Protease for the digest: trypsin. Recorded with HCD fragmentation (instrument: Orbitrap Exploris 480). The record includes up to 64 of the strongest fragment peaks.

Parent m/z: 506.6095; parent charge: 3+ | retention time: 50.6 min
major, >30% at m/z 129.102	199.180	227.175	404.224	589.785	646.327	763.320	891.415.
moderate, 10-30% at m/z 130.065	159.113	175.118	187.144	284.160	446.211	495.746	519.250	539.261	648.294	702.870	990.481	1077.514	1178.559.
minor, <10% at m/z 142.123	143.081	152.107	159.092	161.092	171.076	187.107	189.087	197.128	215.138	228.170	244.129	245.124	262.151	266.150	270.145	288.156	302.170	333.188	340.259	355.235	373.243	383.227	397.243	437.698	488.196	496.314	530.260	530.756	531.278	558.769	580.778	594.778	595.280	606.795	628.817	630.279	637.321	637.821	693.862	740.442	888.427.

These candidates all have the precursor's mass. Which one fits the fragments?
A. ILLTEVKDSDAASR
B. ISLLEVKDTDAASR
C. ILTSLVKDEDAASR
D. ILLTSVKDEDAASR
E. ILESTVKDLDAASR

Answer: D (ILLTSVKDEDAASR).

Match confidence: 99%
Peak annotations: 175.118 = y1+, 262.151 = y2+, 333.188 = y3+, 404.224 = y4+, 519.250 = y5+, 648.294 = y6+, 763.320 = y7+, 891.415 = y8+, 446.211 = y8++, 990.481 = y9+, 495.746 = y9++, 1077.514 = y10+, 539.261 = y10++, 1178.559 = y11+, 589.785 = y11++, 646.327 = y12++, 702.870 = y13++, 227.175 = b2+, 340.259 = b3+, 245.124 = y2-NH3+, 630.279 = y6-H2O+, 437.698 = y8-NH3++, 530.260 = y10-H2O++, 580.778 = y11-H2O++, 637.321 = y12-H2O++, 693.862 = y13-H2O++, 199.180 = a2+, 143.081 = internal AA, 159.113 = internal SV-CO, 161.092 = internal TS-CO, 171.076 = internal TS-H2O, 187.107 = internal SV, 187.144 = internal LT-CO, 189.087 = internal TS, 197.128 = internal LT-H2O, 215.138 = internal LT, 228.170 = internal VK, 244.129 = internal KD, 270.145 = internal TSV-H2O, 284.160 = internal LTS-H2O, 288.156 = internal TSV, 302.170 = internal LTS, 488.196 = internal KDED, 637.821 = y12-H2O++ iso1